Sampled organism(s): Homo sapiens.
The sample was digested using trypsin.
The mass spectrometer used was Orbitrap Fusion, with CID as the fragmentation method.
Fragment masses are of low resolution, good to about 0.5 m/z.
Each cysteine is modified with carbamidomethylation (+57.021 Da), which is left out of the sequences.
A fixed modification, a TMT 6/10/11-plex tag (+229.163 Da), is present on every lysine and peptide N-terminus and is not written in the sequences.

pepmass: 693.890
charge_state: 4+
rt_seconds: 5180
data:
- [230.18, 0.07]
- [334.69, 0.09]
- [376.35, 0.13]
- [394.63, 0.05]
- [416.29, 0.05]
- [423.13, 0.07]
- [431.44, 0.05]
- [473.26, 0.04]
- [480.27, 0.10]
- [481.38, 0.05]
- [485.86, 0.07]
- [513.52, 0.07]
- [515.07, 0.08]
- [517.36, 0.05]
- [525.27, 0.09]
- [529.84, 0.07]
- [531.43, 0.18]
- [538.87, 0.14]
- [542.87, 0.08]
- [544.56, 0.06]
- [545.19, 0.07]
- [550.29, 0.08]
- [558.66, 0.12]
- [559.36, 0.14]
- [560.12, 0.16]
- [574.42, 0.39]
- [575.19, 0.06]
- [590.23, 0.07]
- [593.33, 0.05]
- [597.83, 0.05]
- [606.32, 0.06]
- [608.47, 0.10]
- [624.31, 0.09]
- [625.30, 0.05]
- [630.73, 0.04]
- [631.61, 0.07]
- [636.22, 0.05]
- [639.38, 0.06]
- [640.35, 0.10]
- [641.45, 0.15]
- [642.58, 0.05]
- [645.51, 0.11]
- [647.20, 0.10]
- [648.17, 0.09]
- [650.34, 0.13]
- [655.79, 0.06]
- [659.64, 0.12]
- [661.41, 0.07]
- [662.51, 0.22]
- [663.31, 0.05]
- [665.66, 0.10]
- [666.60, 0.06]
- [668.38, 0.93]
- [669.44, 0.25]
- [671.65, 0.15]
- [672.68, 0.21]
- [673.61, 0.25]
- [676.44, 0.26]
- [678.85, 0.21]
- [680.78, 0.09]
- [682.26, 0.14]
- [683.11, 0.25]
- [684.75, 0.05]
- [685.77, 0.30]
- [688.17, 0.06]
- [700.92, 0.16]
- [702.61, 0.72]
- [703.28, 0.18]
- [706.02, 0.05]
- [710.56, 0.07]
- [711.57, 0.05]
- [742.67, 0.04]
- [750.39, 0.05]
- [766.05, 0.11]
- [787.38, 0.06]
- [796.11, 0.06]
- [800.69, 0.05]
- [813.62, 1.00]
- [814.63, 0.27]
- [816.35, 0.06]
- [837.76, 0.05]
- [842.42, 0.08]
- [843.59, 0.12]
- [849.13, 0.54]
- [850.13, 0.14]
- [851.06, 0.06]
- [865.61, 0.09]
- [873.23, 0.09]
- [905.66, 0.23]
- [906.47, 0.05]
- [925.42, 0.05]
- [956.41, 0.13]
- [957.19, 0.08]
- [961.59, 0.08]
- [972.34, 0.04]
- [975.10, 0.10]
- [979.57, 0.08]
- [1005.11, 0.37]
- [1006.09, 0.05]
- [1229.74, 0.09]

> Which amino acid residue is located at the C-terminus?
Lysine, symbol K.

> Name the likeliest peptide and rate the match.
SLTHPPTIAPEGSRPQGGLPSSK
Reliability: 0.99

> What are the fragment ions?
y1 376.35, y4 647.20, y14++ 813.62, y15++ 849.13, y16++ 905.66, y17++ 956.41, y19+++ 702.61, b3 531.43, b4 668.38, b4++ 334.69, b8++ 538.87, b9++ 574.42, b4-H2O 650.34, a4 640.35, b4 13C 669.44

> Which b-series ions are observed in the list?
b3, b4, b8 and b9.